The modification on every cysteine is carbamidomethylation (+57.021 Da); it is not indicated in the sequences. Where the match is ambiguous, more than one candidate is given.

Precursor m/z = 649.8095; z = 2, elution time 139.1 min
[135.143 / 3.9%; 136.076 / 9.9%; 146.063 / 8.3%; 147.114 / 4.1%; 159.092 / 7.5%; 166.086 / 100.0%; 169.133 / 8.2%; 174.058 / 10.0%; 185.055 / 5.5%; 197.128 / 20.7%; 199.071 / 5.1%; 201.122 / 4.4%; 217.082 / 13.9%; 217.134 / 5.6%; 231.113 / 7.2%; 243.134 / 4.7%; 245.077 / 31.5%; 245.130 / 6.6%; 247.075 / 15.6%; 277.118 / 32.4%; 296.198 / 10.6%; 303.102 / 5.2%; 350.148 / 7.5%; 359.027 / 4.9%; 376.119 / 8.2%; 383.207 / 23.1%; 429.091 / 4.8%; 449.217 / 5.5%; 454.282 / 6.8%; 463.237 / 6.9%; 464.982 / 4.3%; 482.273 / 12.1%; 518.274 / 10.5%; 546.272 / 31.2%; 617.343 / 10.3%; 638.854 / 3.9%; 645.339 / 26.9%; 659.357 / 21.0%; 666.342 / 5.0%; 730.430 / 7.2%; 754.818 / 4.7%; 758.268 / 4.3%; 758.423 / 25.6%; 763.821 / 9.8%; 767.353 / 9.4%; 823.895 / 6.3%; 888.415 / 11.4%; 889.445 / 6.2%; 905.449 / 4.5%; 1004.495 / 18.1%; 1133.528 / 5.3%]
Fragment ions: 166.09 [y_1], 197.13 [b_2], 296.20 [b_3], 482.27 [b_4], 645.34 [b_5], 758.42 [b_6], 1004.50 [b_8], 1133.53 [b_9], 277.12 [y_2-H2O], 169.13 [a_2], 454.28 [a_4], 617.34 [a_5], 730.43 [a_6], 217.08 [internal DE-CO], 245.08 [internal DE], 245.13 [internal IM], 247.08 [internal MD], 350.15 [internal WY], 376.12 [internal MDE], 383.21 [internal PVW], 449.22 [internal VWY], 463.24 [internal WYI], 546.27 [internal PVWY], 659.36 [internal PVWYI], 136.08 [imm Y], 159.09 [imm W]
Interpretation: VPVWYIMDEF
How sure: 0.99
Lower-ranked matches: none
Modified residues: none
Chemical formula: C64H87N11O16S
Share of listed intensity explained: 75%
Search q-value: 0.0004
Observed mass: 1297.604 Da
Order not shown by the fragments: V1-P2, M7-D8

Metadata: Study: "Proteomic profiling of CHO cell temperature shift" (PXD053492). Biological source: Cricetulus griseus. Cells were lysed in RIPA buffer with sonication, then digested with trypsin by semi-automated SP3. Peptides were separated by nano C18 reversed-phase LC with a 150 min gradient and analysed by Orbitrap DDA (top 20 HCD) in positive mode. The sample: strain: CHO-K1 (monoclonal antibody producing); material: cells; medium: SFM-II; treatment: 37 °C (no shift). The proteins were cleaved with trypsin. Recorded with HCD fragmentation (instrument: Orbitrap Eclipse).